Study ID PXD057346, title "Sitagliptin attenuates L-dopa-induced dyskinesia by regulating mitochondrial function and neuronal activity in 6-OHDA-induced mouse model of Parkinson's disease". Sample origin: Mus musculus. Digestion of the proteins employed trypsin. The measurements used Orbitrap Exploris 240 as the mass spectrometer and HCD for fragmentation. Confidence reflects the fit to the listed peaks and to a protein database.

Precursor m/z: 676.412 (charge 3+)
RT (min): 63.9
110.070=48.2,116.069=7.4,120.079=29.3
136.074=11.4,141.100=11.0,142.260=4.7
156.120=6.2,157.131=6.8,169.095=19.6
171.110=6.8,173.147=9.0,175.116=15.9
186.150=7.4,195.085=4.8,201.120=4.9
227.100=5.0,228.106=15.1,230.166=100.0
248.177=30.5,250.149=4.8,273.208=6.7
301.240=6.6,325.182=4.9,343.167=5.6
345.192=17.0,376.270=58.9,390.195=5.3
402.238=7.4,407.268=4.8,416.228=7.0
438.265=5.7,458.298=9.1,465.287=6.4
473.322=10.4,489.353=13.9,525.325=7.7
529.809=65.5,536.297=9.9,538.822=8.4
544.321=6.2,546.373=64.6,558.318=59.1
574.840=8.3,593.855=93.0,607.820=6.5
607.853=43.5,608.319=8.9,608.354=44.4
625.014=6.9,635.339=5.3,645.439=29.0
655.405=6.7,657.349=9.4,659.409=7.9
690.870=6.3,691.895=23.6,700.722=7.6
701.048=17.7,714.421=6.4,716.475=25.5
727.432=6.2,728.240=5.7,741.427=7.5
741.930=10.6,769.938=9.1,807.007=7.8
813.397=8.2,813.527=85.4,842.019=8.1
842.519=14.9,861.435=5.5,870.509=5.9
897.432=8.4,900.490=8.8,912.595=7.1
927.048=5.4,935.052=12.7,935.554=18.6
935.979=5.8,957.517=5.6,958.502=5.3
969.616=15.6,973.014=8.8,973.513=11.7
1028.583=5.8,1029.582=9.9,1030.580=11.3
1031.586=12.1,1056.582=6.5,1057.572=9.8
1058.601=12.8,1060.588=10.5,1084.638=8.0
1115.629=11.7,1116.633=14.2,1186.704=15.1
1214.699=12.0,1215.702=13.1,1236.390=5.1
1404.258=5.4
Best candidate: [TMT6plex]-DAGLK[TMT6plex]N[Deamidated]GVPAVGLK[TMT6plex]
How sure: 99%
PTMs: a TMT 6/10/11-plex tag on the N-terminus, a TMT 6/10/11-plex tag on K5, deamidation on N6 and a TMT 6/10/11-plex tag on K14; Elemental formula: C83[13C]12H162N19[15N]3O25; Calculated mass: 2026.2395 Da; Matched intensity: 52%; Backbone bonds with an ion: 11 of 13; From protein: Coatomer subunit alpha (Copa, Q8CIE6); Organism: Mus musculus; Precursor neutral mass: 2026.214 Da
Annotation: 230.166 -> cleaved tag, 325.182 -> int(GVPA), 345.192 -> b1, 376.270 -> y1, 407.268 -> y6 2+, 416.228 -> b2, 438.265 -> int(PAVGL), 489.353 -> y2, 529.809 -> b6 2+, 546.373 -> y3, 558.318 -> b7 2+, 607.853 -> b8 2+, 608.354 -> b8 2+ isotope, 645.439 -> y4, 691.895 -> b10 2+, 716.475 -> y5, 741.427 -> b11 2+, 741.930 -> b11 2+ isotope, 769.938 -> b12 2+, 813.527 -> y6, 842.019 -> y13 2+, 842.519 -> y13 2+ isotope, 912.595 -> y7, 969.616 -> y8, 1058.601 -> b6, 1084.638 -> y9, 1115.629 -> b7, 1116.633 -> b7 isotope, 1186.704 -> a8, 1214.699 -> b8, 1215.702 -> b8 isotope